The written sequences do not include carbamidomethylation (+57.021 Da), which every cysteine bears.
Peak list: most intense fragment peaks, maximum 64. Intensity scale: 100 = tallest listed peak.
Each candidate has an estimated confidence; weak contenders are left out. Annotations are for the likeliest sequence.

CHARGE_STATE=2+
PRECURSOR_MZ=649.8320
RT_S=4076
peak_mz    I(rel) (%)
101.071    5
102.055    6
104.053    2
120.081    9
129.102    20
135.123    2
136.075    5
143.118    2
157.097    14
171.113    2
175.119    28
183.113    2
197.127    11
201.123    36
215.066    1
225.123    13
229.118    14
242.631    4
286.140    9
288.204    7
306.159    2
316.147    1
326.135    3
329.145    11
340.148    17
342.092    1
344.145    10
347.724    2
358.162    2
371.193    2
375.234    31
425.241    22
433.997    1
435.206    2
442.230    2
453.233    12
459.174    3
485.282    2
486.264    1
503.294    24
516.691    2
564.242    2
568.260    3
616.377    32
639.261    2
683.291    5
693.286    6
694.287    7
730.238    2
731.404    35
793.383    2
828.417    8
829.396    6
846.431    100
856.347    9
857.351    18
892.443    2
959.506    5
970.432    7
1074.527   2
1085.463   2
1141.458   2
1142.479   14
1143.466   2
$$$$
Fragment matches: y1 (175.119), y2 (288.204), y3 (375.234), y4 (503.294), y5 (616.377), y6 (731.404), y7 (846.431), y8 (959.506), b2 (225.123), b3 (340.148), b4 (453.233), b5 (568.260), b6 (683.291), y4-H2O (485.282), y4-NH3 (486.264), y7-H2O (828.417), y7-NH3 (829.396), a2 (197.127), a4 (425.241), int(SI-H2O) (183.113), int(SI) (201.123), int(LD) (229.118), int(DID) (344.145), int(DIDD) (459.174), immonium Q (101.071)
Proposed peptides:
#1 [Gln->pyro-Glu]-QLDIDDLQSIR	99%
PTMs: cyclisation to pyroglutamate on the N-terminus; Theoretical neutral mass: 1297.6514 Da; Precursor mass error: -1.5 ppm; Explained intensity: 70%; Residues whose order the peaks leave open: Q1-L2

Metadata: This sample is of Homo sapiens origin. The sample: strain: HCA2-hTert; material: primary fibroblasts; genotype: ATG7 knockout; treatment: heavy SILAC labeling (13C6 Arg, 13C6 Lys); time: 2 days of labeling; medium: SILAC MEM with 15% dialyzed FBS; setting: confluent quiescent culture. Fragmentation method: HCD.